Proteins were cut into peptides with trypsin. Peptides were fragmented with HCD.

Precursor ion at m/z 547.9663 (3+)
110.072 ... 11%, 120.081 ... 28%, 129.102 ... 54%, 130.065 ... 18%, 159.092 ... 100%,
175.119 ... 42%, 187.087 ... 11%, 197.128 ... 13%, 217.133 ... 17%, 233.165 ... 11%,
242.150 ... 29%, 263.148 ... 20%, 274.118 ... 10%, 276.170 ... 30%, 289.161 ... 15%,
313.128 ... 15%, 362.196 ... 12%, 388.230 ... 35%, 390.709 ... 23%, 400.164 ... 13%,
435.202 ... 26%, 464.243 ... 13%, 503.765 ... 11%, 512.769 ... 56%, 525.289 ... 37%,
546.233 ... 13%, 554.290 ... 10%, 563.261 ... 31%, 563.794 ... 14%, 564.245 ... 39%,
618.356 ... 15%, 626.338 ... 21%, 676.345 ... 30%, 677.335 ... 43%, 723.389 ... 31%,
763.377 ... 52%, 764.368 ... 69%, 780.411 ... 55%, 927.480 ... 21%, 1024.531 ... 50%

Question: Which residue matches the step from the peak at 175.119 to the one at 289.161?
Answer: A residue mass of 114.043, that of asparagine (N), matches the observed gap of 114.042.

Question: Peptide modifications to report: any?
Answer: No, none to report.

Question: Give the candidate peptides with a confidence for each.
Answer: GALFKTPFGPTHVNR
Confidence: 99%

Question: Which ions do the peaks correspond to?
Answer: y9(2+) = 512.769, y7 = 780.411, y7-NH3 = 763.377, y9 = 1024.531, y1 = 175.119, y4 = 525.289, y3 = 388.230, y6 = 723.389, internal-FK = 276.170, b3 = 242.150, imm. F = 120.081, y7(2+) = 390.709, y5 = 626.338, y8 = 927.480, y4(2+) = 263.148, b6 = 618.356, y2 = 289.161, y8(2+) = 464.243, y6(2+) = 362.196, imm. H = 110.072, y9-H2O(2+) = 503.765, y10-H2O(2+) = 554.290

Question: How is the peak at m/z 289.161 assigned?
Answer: Identity of m/z 289.161: y2 - the last 2 residues (NR), charge 1+.

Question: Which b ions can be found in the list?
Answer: b3 and b6.